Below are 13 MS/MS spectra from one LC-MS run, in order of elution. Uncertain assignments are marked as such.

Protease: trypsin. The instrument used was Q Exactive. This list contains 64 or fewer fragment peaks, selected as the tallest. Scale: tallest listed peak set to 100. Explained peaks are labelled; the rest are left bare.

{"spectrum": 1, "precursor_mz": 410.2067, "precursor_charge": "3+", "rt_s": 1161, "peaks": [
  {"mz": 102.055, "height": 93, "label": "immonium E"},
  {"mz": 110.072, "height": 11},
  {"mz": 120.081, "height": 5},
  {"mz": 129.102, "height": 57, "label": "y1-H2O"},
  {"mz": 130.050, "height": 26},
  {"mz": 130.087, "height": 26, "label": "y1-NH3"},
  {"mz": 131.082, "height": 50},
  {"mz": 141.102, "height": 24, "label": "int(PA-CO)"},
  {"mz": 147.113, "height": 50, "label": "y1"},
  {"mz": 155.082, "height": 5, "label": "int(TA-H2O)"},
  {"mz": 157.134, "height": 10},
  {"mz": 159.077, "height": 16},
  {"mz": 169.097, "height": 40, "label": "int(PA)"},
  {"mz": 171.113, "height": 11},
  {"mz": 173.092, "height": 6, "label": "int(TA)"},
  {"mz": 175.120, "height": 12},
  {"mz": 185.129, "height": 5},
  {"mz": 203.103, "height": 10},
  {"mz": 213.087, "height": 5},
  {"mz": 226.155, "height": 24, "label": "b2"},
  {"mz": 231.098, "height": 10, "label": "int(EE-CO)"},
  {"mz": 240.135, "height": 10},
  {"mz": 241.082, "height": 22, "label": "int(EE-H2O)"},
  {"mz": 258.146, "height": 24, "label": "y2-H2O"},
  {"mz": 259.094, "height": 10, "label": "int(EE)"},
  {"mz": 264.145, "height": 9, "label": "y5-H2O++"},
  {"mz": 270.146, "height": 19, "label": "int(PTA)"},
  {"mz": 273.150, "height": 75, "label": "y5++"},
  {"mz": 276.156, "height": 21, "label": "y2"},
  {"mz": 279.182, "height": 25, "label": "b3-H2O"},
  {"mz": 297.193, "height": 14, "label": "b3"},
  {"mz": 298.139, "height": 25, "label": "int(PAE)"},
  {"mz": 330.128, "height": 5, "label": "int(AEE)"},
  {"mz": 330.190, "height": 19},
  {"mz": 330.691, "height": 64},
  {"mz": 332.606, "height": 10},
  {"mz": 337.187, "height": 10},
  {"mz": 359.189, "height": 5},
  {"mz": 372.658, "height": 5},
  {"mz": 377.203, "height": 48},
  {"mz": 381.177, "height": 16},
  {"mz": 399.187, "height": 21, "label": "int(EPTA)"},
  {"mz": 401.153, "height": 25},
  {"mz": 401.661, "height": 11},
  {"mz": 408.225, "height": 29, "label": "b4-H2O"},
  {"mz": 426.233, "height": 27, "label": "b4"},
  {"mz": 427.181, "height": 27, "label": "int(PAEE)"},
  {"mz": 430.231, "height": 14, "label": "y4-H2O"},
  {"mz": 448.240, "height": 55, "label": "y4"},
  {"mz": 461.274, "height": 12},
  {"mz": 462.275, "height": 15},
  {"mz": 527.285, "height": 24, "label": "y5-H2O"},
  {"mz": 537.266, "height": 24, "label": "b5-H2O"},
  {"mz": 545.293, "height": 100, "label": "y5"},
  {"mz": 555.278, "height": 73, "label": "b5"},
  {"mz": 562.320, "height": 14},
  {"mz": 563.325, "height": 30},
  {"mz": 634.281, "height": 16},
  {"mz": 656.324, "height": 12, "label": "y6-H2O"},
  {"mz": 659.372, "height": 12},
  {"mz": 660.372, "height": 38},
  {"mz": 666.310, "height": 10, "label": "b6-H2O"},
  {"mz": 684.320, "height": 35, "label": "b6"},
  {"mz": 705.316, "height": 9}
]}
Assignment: KPAEEEPTAEK (0.98)
Modifications: none
Chemical formula: C52H85N13O21

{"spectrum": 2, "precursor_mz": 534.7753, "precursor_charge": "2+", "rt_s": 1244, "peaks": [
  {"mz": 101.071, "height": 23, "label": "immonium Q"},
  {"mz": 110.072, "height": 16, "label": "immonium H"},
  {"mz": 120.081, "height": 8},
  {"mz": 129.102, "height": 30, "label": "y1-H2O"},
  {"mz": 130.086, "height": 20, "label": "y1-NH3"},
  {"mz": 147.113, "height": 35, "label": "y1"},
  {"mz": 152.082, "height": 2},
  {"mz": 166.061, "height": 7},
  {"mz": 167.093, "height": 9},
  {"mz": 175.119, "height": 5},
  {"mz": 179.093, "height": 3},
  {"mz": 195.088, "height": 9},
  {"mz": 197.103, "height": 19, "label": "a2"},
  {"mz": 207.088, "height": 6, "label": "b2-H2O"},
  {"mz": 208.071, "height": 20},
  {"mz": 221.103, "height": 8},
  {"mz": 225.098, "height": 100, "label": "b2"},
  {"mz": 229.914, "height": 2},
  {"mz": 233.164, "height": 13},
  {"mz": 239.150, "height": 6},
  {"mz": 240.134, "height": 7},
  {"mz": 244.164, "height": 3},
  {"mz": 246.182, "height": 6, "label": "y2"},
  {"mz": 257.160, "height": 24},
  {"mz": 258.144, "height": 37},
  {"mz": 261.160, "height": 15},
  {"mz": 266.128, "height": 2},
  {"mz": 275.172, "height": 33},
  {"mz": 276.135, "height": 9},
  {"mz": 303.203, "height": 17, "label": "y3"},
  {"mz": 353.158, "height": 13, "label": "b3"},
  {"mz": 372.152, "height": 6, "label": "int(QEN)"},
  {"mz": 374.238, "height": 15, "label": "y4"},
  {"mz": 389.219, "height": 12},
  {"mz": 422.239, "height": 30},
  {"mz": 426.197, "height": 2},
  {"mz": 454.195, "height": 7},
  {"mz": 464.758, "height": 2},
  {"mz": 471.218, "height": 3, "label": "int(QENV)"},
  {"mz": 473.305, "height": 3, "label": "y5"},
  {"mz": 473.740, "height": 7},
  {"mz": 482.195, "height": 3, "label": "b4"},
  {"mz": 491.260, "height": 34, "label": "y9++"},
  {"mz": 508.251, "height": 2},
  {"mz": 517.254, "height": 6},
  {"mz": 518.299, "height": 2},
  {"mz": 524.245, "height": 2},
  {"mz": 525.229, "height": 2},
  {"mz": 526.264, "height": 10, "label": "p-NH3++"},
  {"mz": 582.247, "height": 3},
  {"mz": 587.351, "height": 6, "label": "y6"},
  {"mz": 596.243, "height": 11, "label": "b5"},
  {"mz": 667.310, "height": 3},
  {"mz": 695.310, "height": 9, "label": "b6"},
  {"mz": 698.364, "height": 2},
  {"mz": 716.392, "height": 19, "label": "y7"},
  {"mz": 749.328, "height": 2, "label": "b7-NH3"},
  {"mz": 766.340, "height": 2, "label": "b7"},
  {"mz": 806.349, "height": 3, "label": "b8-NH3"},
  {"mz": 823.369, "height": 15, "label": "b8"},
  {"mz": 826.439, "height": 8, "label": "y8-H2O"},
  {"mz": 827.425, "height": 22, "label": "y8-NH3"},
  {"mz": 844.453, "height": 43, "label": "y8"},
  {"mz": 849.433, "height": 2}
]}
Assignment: SHQENVAGVK (0.99)
Modifications: none
Chemical formula: C44H73N15O16

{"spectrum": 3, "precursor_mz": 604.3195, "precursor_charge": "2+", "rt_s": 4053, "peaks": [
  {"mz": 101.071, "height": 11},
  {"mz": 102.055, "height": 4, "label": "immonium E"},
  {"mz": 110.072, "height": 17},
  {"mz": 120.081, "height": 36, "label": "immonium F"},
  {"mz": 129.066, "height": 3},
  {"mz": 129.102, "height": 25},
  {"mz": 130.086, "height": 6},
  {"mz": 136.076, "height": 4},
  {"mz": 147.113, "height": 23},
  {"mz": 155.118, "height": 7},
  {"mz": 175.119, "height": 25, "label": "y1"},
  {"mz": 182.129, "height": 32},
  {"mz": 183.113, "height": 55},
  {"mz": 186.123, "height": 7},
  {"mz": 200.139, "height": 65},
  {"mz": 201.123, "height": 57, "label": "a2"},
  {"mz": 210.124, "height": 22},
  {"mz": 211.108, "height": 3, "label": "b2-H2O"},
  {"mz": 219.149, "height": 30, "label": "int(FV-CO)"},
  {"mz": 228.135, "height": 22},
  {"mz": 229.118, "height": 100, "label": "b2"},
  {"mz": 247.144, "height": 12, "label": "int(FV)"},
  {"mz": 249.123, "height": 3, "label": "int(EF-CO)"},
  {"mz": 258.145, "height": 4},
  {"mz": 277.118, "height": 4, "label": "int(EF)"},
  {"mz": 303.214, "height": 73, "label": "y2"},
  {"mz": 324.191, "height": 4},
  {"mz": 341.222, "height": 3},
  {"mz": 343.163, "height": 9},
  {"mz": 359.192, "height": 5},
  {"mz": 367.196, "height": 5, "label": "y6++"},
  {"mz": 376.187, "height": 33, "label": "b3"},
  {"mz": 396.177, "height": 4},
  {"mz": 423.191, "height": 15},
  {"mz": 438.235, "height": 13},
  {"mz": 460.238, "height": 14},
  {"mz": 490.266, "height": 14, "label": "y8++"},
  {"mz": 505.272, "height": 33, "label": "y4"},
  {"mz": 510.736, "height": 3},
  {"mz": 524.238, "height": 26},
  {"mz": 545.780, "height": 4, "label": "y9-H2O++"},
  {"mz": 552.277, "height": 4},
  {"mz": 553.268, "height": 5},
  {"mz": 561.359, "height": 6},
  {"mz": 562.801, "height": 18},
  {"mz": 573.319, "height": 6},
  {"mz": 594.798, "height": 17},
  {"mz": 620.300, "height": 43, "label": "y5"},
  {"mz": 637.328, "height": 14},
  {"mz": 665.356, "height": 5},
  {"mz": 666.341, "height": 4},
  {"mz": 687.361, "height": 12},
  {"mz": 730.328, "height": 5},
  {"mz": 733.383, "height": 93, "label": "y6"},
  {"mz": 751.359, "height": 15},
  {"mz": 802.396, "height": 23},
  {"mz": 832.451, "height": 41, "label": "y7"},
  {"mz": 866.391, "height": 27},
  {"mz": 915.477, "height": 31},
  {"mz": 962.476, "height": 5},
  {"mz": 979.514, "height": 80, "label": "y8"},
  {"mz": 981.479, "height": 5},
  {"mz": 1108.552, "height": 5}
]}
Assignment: VEFVLDSDKR (0.99)
Modifications: none
Chemical formula: C53H86N14O18
Likely co-fragmented peptide: QVLDNLTM(ox)EK (2+), giving y1 147.11, b2 228.14, y3 423.19, y4 524.24, y6 751.36, y7 866.39

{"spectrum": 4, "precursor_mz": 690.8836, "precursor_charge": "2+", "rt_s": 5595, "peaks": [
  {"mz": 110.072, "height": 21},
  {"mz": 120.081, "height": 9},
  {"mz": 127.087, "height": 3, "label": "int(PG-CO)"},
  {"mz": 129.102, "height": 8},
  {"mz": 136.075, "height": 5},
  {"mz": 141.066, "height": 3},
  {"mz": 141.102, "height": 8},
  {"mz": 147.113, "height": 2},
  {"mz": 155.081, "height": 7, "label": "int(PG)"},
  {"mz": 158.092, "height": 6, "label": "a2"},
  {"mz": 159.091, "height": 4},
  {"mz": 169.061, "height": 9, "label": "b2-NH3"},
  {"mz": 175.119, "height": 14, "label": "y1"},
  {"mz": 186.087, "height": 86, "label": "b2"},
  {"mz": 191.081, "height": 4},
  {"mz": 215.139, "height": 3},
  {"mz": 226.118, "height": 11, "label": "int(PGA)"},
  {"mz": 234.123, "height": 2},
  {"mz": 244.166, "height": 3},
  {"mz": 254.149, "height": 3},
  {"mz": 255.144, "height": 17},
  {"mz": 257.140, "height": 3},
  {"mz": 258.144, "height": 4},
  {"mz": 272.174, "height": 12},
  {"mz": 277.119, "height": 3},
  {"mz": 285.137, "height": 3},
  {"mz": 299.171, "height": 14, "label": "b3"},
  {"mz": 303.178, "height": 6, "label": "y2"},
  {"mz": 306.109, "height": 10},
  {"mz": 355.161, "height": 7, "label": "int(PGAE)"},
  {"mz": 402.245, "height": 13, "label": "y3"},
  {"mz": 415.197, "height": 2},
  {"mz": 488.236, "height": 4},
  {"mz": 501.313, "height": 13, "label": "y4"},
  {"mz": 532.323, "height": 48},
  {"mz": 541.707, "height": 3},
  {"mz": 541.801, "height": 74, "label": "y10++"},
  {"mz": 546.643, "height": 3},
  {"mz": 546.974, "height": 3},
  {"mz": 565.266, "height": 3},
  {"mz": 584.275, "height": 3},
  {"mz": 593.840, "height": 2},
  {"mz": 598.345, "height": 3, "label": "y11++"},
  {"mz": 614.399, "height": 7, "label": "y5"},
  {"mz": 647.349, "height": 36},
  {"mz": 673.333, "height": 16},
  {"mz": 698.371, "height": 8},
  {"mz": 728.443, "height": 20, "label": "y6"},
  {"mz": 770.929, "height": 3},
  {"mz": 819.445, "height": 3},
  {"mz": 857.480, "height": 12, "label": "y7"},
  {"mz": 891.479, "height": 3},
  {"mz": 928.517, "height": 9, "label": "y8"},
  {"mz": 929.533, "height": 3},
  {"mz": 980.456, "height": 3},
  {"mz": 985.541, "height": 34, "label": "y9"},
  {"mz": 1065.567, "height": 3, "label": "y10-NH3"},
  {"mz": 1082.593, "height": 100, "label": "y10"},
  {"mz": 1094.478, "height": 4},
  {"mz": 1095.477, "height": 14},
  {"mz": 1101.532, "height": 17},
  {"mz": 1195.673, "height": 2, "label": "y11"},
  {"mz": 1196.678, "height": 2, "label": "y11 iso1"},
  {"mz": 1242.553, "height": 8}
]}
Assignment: ANLPGAENLVVQR (0.99)
Modifications: none
Chemical formula: C59H101N19O19

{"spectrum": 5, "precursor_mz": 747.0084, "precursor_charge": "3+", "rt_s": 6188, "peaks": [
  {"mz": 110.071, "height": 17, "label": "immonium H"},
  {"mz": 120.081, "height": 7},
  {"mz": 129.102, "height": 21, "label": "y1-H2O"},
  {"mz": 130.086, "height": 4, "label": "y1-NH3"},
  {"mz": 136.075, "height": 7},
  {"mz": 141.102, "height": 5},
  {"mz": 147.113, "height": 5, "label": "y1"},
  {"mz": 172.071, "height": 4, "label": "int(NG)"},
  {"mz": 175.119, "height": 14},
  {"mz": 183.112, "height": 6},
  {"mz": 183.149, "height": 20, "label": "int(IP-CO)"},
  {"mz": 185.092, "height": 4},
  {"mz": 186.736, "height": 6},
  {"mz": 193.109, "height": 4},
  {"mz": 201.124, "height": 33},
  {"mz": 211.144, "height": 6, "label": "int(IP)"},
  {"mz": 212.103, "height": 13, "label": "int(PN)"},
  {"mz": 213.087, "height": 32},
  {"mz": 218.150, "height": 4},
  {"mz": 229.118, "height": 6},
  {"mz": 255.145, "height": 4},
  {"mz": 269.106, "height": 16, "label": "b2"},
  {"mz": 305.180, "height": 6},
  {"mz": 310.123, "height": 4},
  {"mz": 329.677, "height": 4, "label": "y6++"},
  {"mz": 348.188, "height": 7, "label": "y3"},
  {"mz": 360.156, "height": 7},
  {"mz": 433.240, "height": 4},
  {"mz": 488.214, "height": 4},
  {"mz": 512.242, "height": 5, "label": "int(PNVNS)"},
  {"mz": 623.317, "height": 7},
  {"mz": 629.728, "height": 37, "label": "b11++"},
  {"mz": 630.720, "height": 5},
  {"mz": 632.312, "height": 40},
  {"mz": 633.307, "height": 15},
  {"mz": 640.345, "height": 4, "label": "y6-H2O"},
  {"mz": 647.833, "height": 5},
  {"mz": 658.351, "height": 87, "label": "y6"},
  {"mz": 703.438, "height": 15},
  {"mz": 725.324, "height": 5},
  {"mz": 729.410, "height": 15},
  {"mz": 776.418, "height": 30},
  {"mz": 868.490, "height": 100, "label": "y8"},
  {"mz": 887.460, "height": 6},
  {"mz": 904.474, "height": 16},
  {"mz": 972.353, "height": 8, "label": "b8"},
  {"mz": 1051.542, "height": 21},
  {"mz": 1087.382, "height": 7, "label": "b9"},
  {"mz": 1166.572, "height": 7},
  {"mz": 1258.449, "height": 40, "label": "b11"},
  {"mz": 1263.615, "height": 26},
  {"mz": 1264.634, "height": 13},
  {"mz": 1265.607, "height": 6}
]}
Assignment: HMIEDDC(cam)ADNGIPLPNVNSK (0.90)
Modifications: carbamidomethylation on C7
Chemical formula: C92H147N27O34S2

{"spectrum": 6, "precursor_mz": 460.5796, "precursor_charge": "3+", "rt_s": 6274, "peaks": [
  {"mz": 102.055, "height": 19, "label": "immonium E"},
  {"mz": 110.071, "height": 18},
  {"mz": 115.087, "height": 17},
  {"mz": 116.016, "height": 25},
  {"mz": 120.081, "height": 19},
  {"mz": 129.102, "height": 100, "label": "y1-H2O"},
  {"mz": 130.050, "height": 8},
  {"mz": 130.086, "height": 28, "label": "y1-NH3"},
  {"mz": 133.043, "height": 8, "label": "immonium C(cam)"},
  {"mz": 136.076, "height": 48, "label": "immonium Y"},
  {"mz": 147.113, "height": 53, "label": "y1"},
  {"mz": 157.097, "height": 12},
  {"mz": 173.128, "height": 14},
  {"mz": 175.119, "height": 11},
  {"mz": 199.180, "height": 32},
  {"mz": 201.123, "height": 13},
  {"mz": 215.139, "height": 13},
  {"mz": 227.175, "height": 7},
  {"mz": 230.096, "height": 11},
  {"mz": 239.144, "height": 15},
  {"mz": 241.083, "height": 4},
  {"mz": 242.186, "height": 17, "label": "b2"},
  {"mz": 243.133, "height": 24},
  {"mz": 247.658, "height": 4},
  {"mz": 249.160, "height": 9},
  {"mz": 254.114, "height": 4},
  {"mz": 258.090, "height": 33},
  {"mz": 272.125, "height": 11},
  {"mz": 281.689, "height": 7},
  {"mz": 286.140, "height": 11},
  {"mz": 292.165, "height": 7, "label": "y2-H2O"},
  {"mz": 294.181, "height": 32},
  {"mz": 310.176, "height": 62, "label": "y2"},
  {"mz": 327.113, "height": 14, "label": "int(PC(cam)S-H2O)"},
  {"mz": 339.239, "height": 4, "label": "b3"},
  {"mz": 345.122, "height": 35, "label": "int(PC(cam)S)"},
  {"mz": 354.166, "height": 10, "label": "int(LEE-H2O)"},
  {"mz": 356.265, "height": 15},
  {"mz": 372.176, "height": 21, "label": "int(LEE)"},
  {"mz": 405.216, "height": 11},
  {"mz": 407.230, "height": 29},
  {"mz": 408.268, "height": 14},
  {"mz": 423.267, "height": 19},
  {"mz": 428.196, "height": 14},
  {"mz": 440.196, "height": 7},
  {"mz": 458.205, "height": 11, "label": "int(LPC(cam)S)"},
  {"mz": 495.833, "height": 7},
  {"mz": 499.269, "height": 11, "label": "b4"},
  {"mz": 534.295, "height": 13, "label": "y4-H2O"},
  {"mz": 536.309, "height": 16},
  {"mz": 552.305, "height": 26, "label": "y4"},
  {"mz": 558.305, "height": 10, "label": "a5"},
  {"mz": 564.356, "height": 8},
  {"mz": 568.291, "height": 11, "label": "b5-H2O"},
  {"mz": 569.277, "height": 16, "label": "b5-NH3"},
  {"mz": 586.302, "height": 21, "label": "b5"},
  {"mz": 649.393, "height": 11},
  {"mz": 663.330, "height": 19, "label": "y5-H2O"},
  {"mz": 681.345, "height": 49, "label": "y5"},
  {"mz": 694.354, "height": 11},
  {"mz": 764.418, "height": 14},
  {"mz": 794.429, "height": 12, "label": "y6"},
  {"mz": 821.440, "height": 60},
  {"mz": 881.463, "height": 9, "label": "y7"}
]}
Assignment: KLPC(cam)SLEELYK (0.99)
Modifications: carbamidomethylation on C4
Chemical formula: C62H102N14O19S

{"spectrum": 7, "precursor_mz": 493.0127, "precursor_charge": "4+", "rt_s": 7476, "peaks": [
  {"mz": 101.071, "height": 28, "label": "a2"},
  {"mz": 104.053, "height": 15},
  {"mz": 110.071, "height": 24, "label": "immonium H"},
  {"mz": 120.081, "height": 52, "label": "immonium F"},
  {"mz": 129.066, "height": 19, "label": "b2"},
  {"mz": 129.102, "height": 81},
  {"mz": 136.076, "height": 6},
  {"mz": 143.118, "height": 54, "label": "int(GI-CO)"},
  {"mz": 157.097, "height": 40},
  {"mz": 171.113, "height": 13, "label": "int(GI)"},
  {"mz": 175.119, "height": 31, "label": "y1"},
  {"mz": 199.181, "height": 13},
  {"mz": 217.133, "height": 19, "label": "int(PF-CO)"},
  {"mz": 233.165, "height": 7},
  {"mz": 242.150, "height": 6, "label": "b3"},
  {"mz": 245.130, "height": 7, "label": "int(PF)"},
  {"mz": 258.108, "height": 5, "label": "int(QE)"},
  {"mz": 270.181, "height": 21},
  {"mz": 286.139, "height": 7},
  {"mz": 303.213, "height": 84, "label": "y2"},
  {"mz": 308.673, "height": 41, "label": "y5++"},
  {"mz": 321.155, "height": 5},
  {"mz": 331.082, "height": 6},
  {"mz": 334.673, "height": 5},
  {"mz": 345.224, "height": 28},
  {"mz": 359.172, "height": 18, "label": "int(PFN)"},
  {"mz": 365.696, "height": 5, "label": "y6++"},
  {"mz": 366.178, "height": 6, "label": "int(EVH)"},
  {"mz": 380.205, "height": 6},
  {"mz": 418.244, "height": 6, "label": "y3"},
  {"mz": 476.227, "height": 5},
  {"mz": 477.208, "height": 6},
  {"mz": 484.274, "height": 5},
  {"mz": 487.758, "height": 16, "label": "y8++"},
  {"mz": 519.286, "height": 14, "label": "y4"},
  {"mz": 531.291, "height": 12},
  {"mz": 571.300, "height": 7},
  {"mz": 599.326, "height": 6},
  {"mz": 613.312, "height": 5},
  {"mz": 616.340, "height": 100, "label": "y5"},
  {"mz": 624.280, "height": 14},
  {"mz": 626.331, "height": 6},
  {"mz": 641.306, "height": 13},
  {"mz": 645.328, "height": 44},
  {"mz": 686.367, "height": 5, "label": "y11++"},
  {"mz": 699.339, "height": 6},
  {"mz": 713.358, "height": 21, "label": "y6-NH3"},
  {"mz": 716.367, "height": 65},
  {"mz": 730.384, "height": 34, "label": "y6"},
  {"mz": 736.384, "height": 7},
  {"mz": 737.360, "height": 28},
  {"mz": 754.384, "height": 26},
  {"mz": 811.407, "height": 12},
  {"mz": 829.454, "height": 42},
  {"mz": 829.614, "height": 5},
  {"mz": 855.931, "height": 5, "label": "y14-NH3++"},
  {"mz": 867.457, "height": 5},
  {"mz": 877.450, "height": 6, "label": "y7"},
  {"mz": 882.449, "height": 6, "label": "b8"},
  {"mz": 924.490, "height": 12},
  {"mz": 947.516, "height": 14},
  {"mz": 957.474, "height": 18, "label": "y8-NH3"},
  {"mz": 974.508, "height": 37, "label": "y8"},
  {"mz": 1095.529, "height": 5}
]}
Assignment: AGIQEVHFLPFNPTDKR (0.99)
Modifications: none
Chemical formula: C90H137N25O25

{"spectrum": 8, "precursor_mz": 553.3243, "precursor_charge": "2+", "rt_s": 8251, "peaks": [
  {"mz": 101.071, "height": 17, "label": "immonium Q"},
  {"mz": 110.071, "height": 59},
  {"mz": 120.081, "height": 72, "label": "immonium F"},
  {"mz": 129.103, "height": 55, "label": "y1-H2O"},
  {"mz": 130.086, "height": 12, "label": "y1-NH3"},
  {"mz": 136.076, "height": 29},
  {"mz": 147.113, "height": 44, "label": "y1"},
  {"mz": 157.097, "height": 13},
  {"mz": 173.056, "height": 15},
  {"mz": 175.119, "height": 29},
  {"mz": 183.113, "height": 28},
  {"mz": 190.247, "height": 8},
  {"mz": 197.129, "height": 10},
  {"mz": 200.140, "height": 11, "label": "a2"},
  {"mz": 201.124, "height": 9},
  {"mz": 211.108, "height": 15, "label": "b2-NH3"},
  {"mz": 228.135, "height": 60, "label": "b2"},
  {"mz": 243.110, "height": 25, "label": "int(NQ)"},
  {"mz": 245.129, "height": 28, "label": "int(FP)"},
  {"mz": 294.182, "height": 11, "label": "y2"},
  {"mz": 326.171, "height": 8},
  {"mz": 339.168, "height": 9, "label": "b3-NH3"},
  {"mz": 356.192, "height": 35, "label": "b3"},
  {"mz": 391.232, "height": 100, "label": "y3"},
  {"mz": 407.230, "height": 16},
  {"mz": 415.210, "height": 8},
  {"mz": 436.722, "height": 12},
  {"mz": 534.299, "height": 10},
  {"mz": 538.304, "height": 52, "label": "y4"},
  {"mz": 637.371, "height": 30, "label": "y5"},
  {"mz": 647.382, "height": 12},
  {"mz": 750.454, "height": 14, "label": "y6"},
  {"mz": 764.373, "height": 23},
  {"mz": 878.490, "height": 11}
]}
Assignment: LNQIVFPFK (0.99)
Modifications: none
Chemical formula: C55H84N12O12

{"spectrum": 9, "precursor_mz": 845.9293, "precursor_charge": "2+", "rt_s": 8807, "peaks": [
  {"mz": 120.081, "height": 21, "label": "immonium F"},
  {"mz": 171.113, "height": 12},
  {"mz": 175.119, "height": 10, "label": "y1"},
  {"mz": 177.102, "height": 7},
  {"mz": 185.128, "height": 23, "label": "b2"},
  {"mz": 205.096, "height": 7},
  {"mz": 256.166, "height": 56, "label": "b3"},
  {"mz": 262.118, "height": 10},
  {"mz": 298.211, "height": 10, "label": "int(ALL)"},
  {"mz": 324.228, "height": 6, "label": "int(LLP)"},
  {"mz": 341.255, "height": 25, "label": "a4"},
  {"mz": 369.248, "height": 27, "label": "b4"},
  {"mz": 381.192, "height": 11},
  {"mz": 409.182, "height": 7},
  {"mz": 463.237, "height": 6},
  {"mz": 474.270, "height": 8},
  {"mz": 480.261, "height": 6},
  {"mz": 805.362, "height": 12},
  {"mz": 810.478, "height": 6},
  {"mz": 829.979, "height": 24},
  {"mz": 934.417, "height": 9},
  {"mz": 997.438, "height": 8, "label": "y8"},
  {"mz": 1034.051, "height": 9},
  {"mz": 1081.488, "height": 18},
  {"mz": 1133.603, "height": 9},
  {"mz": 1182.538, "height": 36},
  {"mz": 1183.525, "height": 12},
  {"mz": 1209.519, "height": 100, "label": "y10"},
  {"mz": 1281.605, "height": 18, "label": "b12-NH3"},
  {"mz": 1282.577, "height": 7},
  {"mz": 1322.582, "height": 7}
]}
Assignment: LAALLPDMDQETFAR (0.90)
Modifications: none
Chemical formula: C74H119N19O24S

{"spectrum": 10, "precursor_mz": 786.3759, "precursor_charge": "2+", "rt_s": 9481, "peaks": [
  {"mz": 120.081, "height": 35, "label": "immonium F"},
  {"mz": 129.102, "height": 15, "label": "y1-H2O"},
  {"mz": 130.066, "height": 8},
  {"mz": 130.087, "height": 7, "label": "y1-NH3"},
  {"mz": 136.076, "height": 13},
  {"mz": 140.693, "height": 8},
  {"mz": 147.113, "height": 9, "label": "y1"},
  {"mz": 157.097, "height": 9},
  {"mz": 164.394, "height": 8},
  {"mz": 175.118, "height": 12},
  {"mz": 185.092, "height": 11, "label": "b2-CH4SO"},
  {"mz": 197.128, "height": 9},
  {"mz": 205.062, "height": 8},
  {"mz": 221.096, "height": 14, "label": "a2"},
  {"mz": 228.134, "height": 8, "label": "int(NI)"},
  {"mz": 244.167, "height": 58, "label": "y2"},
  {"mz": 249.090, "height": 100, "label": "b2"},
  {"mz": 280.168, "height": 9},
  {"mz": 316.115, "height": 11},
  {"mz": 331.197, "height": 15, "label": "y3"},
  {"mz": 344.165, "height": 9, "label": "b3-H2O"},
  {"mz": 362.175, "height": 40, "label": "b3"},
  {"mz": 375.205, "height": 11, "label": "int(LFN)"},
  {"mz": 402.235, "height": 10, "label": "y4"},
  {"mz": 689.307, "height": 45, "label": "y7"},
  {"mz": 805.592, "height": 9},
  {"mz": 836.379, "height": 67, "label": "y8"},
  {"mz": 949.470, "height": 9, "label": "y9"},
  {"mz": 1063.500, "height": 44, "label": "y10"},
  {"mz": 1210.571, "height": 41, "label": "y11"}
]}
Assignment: M(ox)TLFNIFGDDASPK (0.99)
Modifications: oxidation on M1
Chemical formula: C70H106N16O23S

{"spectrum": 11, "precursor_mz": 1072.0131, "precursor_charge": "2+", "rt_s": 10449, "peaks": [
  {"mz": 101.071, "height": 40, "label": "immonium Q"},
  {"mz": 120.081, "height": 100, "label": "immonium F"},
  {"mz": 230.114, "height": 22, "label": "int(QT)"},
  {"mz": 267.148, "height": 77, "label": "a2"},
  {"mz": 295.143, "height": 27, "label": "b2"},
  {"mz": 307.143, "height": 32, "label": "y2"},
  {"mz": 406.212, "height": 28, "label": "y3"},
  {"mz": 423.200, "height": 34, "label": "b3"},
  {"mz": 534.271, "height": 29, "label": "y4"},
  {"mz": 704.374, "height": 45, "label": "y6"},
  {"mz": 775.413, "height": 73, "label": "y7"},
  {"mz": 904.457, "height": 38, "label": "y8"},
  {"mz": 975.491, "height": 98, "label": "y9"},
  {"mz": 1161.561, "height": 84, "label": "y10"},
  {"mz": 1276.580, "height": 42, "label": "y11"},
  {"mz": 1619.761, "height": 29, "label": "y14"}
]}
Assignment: FFQTTELDWAEAGLQVC(cam)K (0.99)
Modifications: carbamidomethylation on C17
Chemical formula: C97H143N23O30S

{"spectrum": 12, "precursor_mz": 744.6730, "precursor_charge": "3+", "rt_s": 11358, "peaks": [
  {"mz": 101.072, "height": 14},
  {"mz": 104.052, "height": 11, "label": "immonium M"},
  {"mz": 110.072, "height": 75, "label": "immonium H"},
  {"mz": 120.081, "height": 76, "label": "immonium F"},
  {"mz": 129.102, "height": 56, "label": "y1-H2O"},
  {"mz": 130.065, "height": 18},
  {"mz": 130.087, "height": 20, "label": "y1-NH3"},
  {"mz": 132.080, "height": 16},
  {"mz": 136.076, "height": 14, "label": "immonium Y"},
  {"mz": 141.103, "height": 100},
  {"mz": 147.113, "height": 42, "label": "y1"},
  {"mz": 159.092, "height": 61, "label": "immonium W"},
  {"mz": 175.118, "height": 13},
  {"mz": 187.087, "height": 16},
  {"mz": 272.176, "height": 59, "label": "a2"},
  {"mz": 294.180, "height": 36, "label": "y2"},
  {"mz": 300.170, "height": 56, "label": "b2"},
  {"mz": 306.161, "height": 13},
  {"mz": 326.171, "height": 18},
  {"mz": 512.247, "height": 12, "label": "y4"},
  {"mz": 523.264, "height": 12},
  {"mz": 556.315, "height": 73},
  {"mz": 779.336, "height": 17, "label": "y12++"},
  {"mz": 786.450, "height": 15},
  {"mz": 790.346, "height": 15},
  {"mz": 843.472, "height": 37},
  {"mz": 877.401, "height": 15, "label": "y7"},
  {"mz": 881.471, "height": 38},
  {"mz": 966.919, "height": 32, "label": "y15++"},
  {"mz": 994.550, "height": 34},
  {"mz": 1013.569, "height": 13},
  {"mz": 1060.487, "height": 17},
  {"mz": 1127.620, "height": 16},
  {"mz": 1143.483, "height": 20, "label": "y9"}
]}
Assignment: IWFLDHNYHESMFSMFK (0.90)
Modifications: none
Chemical formula: C106H142N24O26S2

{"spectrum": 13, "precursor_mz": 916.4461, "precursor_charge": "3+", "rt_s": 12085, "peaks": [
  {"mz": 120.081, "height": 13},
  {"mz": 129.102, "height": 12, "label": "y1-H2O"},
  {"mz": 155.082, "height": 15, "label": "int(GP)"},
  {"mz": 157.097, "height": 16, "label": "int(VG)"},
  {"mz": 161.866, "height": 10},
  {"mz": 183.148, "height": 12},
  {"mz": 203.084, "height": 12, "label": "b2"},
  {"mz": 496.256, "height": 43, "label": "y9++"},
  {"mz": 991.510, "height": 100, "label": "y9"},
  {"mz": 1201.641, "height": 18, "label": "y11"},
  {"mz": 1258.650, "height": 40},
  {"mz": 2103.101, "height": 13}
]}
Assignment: MALDDLC(cam)GITGENVGPLPGYIEDAVK (0.60)